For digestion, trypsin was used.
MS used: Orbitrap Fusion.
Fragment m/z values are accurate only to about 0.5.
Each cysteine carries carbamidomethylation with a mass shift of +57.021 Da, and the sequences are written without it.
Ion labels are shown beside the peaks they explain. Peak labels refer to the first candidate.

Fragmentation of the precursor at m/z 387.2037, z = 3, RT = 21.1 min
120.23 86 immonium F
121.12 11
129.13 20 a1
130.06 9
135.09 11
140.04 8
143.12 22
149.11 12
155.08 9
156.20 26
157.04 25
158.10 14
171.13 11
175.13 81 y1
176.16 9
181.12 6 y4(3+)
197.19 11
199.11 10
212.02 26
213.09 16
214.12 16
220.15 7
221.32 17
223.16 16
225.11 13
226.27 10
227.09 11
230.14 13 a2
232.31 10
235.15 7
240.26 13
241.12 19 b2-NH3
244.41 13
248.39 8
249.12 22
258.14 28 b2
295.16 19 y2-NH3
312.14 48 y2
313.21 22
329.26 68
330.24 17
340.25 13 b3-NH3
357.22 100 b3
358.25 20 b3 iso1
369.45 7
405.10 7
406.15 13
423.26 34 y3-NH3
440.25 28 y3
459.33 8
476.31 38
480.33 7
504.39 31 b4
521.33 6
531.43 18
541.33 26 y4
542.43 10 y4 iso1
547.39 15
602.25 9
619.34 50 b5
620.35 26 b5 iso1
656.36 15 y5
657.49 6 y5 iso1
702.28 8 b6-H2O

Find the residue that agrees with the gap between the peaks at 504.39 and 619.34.
The spacing of 114.95 matches aspartate (D), whose residue mass is 115.03.

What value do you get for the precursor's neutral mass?
First m/z − 1.00728, then × 3: 1158.589 Da.

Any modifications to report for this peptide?
None.

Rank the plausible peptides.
{"RTVFDTQHR": 0.99}

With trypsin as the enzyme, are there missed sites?
Missed sites: 1, after R1.

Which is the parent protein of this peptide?
Phosphoenolpyruvate carboxylase (ppc, A0QWX4), residues 168 to 176.